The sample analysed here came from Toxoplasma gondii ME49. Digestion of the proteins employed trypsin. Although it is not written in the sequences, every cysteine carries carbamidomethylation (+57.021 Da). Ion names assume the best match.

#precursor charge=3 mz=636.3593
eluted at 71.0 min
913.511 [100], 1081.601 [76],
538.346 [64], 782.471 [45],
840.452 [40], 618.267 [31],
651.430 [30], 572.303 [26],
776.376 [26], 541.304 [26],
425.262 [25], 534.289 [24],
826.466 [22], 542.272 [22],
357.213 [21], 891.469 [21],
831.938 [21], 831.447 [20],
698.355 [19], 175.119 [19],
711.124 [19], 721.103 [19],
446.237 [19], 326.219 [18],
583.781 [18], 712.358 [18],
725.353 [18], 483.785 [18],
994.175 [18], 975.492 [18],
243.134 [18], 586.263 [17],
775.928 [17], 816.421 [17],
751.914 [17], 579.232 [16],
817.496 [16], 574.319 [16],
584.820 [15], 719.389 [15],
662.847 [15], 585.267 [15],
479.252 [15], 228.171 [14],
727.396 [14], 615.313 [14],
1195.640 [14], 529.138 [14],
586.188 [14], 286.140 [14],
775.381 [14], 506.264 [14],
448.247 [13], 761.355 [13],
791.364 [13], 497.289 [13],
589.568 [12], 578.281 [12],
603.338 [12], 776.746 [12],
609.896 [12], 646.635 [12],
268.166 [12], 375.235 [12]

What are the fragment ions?
y1	175.119
y3	425.262
y4	538.346
y5	651.430
y5++	326.219
y6	782.471
y7	913.511
y9	1081.601
y9++	541.304
y10	1195.640
y11++	662.847
y12++	719.389
y13++	775.928
y14++	840.452
y15+++	603.338
b2	228.171
b3	357.213
b7	826.466
y14-H2O++	831.447
y14-NH3++	831.938
internal-EL	243.134

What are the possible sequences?
VKELLENPAMMLLHLR (confidence 0.99)